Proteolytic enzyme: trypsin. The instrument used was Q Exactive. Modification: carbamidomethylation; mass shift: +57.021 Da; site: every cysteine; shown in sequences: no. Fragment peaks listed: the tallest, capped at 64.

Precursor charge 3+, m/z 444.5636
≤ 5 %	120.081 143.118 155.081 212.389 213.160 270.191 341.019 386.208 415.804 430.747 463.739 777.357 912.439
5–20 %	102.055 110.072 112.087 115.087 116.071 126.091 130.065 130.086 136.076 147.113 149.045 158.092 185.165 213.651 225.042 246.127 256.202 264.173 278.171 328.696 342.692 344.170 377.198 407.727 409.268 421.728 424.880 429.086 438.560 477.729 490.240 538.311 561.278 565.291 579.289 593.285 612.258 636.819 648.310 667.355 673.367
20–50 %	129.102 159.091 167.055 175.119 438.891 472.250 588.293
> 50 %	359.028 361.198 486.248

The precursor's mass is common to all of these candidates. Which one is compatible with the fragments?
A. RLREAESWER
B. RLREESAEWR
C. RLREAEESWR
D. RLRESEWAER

Best fit: B

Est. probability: 0.99
Annotated peaks: 102.055 is immonium E; 112.087 is immonium R-NH3; 158.092 is y1-NH3+; 159.091 is immonium W; 175.119 is y1+; 213.651 is b3++; 270.191 is b2+; 278.171 is b4++; 342.692 is b5++; 344.170 is y2-NH3+; 361.198 is y2+; 386.208 is b6++; 409.268 is b3-NH3+; 421.728 is b7++; 438.560 is p-H2O+++; 438.891 is p-NH3+++; 486.248 is b8++; 490.240 is y3+; 538.311 is b4-NH3+; 561.278 is y4+; 579.289 is b9++; 588.293 is y9++; 648.310 is y5+; 667.355 is b5-NH3+; 777.357 is y6+